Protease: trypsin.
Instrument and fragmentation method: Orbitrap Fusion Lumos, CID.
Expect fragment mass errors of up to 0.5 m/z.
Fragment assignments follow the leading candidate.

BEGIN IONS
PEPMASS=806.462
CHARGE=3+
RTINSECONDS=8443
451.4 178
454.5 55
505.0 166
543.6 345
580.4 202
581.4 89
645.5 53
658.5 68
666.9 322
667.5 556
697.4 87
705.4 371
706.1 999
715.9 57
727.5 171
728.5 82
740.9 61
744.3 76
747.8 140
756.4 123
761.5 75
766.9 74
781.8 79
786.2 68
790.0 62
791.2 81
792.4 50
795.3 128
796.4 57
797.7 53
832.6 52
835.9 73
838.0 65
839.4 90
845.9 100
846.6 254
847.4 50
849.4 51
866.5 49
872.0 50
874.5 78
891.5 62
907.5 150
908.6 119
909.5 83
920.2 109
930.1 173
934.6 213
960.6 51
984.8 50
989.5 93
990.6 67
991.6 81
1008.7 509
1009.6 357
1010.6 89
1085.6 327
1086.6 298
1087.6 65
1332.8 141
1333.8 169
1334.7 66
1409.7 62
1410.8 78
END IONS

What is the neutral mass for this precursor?
Neutral mass = 3 × (m/z − 1.00728) = 2416.364 Da.

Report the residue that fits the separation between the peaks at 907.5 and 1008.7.
Taking the difference yields 101.2, in agreement with threonine (T), residue mass 101.0.

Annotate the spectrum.
451.4 is y1, 505.0 is b6++, 543.6 is y6++, 580.4 is y2, 666.9 is b9++, 705.4 is y9++, 727.5 is y3, 728.5 is y3 iso1, 756.4 is y10++, 845.9 is b12++, 874.5 is y4, 907.5 is b5, 991.6 is b6-NH3, 1008.7 is b6, 1009.6 is b6 iso1, 1085.6 is y6, 1332.8 is b9, 1409.7 is y9

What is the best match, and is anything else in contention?
#1 [TMTpro]-YILNVTPNLPNFFEK[TMTpro] - 0.99

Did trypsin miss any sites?
Zero missed sites.

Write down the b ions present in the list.
b5, b6, b9 and b12.

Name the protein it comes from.
Dual specificity protein phosphatase 9 (DUSP9, Q99956), residues 232 to 246.